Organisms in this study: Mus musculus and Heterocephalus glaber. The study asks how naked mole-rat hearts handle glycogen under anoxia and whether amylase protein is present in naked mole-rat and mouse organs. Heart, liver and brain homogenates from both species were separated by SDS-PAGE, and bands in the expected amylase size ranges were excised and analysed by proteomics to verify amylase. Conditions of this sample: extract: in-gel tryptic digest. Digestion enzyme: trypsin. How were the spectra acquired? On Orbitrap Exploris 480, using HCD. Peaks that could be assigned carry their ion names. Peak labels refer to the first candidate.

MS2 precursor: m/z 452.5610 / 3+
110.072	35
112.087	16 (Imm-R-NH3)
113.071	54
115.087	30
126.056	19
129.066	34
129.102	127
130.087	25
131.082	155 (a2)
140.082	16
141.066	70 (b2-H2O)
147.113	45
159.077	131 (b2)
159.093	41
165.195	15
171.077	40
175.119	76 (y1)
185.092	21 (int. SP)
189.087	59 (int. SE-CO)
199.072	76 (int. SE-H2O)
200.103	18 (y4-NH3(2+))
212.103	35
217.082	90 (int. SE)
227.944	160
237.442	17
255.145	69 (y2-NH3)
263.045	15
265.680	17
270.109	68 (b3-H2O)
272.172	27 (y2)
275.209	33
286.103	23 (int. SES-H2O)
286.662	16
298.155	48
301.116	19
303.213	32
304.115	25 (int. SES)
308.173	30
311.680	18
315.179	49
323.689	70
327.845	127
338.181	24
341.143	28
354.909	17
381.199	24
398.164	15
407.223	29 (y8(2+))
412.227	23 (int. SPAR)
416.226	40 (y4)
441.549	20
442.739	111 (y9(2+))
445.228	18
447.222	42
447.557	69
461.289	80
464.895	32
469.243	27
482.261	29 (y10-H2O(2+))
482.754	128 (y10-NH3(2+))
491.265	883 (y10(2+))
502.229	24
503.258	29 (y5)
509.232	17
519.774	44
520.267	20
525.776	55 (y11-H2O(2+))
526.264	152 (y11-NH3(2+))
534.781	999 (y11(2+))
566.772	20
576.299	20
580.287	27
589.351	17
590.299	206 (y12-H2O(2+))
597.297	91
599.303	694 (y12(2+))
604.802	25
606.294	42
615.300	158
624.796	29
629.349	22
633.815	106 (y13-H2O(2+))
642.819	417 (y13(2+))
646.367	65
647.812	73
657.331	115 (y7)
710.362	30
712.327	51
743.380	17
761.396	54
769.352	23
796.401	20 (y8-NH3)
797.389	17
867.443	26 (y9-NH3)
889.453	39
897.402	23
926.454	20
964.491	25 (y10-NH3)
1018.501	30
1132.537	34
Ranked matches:
1. ASESPARGPSGSPR (prob. 99%)
PTMs: none
Formula: C54H90N20O21
Theoretical neutral mass: 1354.6589 Da
Precursor error: +1.6 ppm
Intensity explained: 66%
Backbone bonds with an ion: 11 of 13
Observed mass: 1354.661 Da
Probably co-isolated: KPNEGADGQWKK (3+), giving 147.11 (y1), 275.21 (y2), 461.29 (y3), 469.24 (b4), 597.30 (b6), 646.37 (y5), 712.33 (b7), 761.40 (y6), 769.35 (b8), 889.45 (y8), 897.40 (b9), 1018.50 (y9), 1132.54 (y10)